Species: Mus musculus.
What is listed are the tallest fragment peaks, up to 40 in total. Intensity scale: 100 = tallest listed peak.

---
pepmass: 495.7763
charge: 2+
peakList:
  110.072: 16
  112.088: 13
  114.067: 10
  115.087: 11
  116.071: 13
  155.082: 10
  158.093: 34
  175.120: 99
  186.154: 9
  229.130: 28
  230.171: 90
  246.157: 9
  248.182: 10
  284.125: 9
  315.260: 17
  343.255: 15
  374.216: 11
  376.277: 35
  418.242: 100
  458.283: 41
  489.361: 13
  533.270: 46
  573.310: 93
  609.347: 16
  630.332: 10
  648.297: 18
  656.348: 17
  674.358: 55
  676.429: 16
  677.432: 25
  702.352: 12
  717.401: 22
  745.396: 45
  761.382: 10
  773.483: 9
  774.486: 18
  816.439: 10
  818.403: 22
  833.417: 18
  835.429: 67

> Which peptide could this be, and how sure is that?
- [+229.1629]-IN[+0.9840]DTAAR: near certain, 99%

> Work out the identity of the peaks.
112.088 imm(R-NH3)
158.093 y1-NH3
175.120 y1
229.130 y2-NH3
230.171 cleaved tag
246.157 y2
315.260 a1
343.255 b1
418.242 y4
458.283 b2
533.270 y5
573.310 b3
648.297 y6
656.348 b4-H2O
674.358 b4
717.401 a5
745.396 b5
816.439 b6

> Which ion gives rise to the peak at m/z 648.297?
m/z 648.297 represents y6, namely the last 6 residues (NDTAAR), charge 1+.